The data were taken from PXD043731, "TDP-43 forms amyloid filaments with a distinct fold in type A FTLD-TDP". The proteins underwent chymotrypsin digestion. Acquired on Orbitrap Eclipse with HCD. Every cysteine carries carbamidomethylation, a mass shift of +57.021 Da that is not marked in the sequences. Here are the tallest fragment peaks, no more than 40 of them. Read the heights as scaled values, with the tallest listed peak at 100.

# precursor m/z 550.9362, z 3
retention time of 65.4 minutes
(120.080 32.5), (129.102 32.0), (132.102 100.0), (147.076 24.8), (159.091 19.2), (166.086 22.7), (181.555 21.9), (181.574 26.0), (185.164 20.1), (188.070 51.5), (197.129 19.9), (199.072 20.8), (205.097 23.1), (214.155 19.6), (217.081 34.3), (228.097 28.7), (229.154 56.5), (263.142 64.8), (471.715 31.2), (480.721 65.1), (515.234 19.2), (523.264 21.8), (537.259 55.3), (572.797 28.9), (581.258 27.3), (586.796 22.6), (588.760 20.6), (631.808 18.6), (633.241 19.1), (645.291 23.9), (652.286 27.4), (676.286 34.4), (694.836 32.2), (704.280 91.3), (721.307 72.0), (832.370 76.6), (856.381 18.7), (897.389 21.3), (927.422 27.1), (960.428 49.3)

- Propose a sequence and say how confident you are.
  1. CDRSNAKQIVSEML, confident

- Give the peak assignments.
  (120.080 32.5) [?], (129.102 32.0) [?], (132.102 100.0) [y1], (147.076 24.8) [?], (159.091 19.2) [?], (166.086 22.7) [?], (181.555 21.9) [?], (181.574 26.0) [?], (185.164 20.1) [?], (188.070 51.5) [?], (197.129 19.9) [?], (199.072 20.8) [int. SE-H2O], (205.097 23.1) [?], (214.155 19.6) [?], (217.081 34.3) [int. SE], (228.097 28.7) [?], (229.154 56.5) [?], (263.142 64.8) [y2], (471.715 31.2) [b8-H2O++], (480.721 65.1) [b8++], (515.234 19.2) [?], (523.264 21.8) [?], (537.259 55.3) [b9++], (572.797 28.9) [?], (581.258 27.3) [?], (586.796 22.6) [b10++], (588.760 20.6) [?], (631.808 18.6) [?], (633.241 19.1) [b5], (645.291 23.9) [?], (652.286 27.4) [?], (676.286 34.4) [a6], (694.836 32.2) [b12++], (704.280 91.3) [b6], (721.307 72.0) [?], (832.370 76.6) [b7], (856.381 18.7) [?], (897.389 21.3) [?], (927.422 27.1) [?], (960.428 49.3) [b8]

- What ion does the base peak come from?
  The peak at m/z 132.102 comes from y1, that is, the last residue (L), charge 1+.

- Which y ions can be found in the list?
  y1 and y2.